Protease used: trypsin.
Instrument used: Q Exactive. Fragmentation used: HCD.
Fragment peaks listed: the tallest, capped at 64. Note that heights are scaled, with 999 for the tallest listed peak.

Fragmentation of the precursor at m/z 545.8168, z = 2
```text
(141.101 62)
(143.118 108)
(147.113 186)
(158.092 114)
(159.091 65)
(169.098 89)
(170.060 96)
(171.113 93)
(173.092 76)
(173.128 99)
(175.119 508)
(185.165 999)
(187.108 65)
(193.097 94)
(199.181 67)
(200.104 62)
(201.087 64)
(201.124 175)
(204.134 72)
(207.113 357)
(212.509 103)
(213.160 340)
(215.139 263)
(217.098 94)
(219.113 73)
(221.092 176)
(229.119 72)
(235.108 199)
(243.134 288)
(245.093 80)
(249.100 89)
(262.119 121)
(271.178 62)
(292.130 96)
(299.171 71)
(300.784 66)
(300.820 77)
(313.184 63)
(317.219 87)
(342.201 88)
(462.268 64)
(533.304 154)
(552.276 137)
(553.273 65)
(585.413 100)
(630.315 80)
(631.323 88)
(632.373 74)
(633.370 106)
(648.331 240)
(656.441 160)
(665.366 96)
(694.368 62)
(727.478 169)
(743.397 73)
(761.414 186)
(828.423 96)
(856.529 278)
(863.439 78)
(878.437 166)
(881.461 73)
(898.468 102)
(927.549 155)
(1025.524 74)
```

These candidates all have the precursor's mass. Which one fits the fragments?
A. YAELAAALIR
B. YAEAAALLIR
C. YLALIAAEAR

B, which is YAEAAALLIR. Matched b and y ion counts: 5 for A, 7 for B and 2 for C.

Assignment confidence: 99%
Peaks accounted for:
175.119  y1
585.413  y5
656.441  y6
727.478  y7
856.529  y8
927.549  y9
235.108  b2
158.092  y1-NH3
271.178  y2-NH3
217.098  b2-H2O
207.113  a2